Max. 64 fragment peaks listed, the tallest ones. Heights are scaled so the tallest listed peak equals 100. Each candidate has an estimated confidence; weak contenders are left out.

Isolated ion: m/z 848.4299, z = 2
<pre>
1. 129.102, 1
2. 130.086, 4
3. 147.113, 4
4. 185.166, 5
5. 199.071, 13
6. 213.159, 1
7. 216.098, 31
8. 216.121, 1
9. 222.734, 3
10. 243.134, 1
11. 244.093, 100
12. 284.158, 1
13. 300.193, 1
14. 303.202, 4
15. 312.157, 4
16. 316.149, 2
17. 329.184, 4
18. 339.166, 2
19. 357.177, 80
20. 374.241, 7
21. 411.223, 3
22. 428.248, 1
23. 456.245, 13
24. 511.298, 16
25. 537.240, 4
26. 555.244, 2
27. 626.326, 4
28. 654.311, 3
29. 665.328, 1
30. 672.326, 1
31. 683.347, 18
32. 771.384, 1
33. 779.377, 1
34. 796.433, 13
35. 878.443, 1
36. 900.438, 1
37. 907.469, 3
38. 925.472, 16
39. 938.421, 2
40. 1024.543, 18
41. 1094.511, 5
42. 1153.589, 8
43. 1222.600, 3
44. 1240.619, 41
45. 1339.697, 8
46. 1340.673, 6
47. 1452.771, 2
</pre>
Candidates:
1. [Carbamidomethyl]-GELVSEVEIGDHAGVK, probability 70%
Precursor neutral mass: 1694.845 Da
Ion assignments: 129.102 -> y1-H2O; 130.086 -> y1-NH3; 147.113 -> y1; 185.166 -> LV-CO internal; 213.159 -> LV internal; 216.098 -> a2; 243.134 -> EL internal; 244.093 -> b2; 300.193 -> LVS internal; 303.202 -> y3; 316.149 -> VSE internal; 329.184 -> a3; 339.166 -> b3-H2O; 357.177 -> b3; 374.241 -> y4; 428.248 -> a4; 456.245 -> b4; 511.298 -> y5; 626.326 -> y6; 654.311 -> b6-H2O; 672.326 -> b6; 683.347 -> y7; 771.384 -> b7; 796.433 -> y8; 900.438 -> b8; 907.469 -> y9-H2O; 925.472 -> y9; 1024.543 -> y10; 1153.589 -> y11; 1222.600 -> y12-H2O; 1240.619 -> y12; 1339.697 -> y13; 1452.771 -> y14

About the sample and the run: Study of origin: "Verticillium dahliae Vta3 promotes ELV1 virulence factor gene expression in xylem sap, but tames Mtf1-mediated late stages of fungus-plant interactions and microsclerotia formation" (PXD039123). The sample derives from Verticillium dahliae JR2. Experimental condition: strain: JR2; material: mycelium; medium: potato dextrose medium; time: 5 days growth; extract: GFP-Trap pull-down eluate. The peptides come from proteins digested with trypsin. Data were collected on Q Exactive HF. Peaks come from MaxQuant's processed lists, in which most multiply charged fragments are given as 1+.